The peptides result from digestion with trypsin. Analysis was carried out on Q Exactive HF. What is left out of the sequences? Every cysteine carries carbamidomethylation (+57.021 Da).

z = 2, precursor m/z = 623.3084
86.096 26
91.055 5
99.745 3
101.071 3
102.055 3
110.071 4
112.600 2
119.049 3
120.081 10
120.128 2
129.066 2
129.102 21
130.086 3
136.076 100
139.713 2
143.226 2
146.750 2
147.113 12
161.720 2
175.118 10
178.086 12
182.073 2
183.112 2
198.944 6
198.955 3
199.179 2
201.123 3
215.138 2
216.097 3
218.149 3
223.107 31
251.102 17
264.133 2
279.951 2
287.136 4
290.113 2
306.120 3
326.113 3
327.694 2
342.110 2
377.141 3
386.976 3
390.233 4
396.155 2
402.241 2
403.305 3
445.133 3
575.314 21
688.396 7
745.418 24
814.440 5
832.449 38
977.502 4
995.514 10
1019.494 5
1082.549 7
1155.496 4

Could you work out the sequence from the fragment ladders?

The precursor appears at m/z 623.3084 with charge 2+; its neutral mass is 1244.602 Da.

The y series is read from the C-terminus and starts from water plus a proton (19.018):
y1 147.113: +128.095 = K
y2 218.149: +71.036 = A
y4 390.233: +172.084 = a gap, perhaps A + T
y6 575.314: +185.081 = a gap, perhaps A + N, or G + Q
y7 688.396: +113.082 = L/I
y8 745.418: +57.022 = G
y9 832.449: +87.031 = S
y10 995.514: +163.065 = Y
y11 1082.549: +87.035 = S
MH+ minus the last y ion: 163.06 = Y

From these steps alone: YSYSGL{185.081}{172.084}AK. Each L may be isoleucine.

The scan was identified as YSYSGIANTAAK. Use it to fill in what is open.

- AN: calculated 185.080, observed 185.081
- TA: calculated 172.085, observed 172.084
The peptide's calculated mass is 1244.604 Da.

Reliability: 0.99
Explained peaks:
mz,ion
86.096,imm L/I
129.102,y1-18
130.086,y1-17
136.076,imm Y
147.113,y1
201.123,y2-17
216.097,internal-NT
218.149,y2
223.107,a2
251.102,b2
287.136,internal-ANT
390.233,y4
396.155,b3-18
575.314,y6
688.396,y7
745.418,y8
814.440,y9-18
832.449,y9
977.502,y10-18
995.514,y10
1082.549,y11